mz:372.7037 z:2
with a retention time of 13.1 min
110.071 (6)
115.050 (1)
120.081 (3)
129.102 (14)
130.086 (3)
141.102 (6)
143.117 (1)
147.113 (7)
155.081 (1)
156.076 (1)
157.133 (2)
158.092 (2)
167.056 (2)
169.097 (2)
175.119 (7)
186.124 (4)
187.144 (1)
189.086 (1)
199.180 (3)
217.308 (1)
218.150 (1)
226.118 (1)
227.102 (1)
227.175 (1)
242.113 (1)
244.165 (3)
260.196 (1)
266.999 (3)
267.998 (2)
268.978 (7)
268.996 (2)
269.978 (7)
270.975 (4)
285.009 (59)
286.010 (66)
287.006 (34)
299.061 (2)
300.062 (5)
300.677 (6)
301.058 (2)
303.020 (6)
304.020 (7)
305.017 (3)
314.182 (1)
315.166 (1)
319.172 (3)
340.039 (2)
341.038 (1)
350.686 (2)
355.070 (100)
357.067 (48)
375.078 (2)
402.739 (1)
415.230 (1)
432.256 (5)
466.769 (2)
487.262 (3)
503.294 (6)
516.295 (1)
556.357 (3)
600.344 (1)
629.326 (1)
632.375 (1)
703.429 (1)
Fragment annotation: {"y1": 175.119, "y3": 319.172, "y4": 432.256, "y5": 503.294, "y6": 600.344, "y6^2": 300.677, "b3": 242.113, "y1-NH3": 158.092, "y4-NH3": 415.230}
Matches:
1. SGPALSGR, high, 85%
Modifications: none
Elemental formula: C30H53N11O11
Error: +0.3 ppm
Explained intensity: 7%
Backbone bonds with an ion: 5 of 7
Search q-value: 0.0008
Organism: Phaffia rhodozyma
Observed mass: 743.393 Da

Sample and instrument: The sample was prepared from Phaffia rhodozyma. Experimental condition: strain: CBS 6938; genotype: wild type; material: cells; time: 12 h culture; extract: K-ε-GG ubiquitin remnant peptide enrichment. Proteins were proteolysed with trypsin. Instrument: Q Exactive HF-X; fragmentation: HCD.